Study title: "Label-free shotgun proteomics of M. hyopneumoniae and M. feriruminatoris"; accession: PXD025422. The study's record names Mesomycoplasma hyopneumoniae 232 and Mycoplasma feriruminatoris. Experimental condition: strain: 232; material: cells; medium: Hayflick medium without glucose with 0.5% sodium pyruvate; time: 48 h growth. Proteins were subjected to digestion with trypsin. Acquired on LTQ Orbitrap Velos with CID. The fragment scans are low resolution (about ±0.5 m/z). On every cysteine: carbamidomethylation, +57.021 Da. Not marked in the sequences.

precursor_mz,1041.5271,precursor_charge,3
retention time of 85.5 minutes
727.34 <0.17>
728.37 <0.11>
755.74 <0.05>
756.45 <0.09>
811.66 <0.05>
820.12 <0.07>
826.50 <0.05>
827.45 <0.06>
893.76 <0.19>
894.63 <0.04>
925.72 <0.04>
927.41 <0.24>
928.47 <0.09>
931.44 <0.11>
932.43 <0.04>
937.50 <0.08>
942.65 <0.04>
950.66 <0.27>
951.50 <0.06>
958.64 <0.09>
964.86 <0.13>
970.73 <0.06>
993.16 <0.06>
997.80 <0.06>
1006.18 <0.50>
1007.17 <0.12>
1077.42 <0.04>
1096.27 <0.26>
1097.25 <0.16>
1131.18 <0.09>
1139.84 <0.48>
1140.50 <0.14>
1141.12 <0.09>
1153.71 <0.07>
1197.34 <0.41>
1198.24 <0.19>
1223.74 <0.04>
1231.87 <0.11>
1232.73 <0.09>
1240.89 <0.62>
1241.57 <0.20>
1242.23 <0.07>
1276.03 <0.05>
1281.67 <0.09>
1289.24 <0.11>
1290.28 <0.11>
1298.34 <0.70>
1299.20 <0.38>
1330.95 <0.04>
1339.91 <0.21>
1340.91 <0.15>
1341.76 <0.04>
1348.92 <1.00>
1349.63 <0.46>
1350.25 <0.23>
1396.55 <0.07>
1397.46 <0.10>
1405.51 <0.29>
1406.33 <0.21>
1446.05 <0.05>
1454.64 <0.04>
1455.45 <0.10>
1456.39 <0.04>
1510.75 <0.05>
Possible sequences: {"LTVLTDSDSYQNFQGTAQIITVSHQIDK": "99%"}
Chemical formula: C136H216N36O48; Precursor mass error: +0.9 ppm; Intensity explained: 49%; Bond coverage: 16 of 27; Source protein: Pyruvate kinase (pyk, Q601E7); Location: 98-125; Species: Mesomycoplasma hyopneumoniae; Measured neutral mass: 3121.559 Da
Explained peaks: 727.34 -> y6 | 927.41 -> y8 | 1153.71 -> y10 | 1281.67 -> y11 | 1510.75 -> y14 | 820.12 -> y15 2+ | 950.66 -> y17 2+ | 1096.27 -> y19 2+ | 1139.84 -> y20 2+ | 1197.34 -> y21 2+ | 1240.89 -> y22 2+ | 1298.34 -> y23 2+ | 1348.92 -> y24 2+ | 1405.51 -> y25 2+ | 1454.64 -> y26 2+ | 1223.74 -> b11 | 1242.23 -> b23 2+ | 1289.24 -> y23-H2O 2+ | 1077.42 -> b10-H2O | 928.47 -> y8 M+1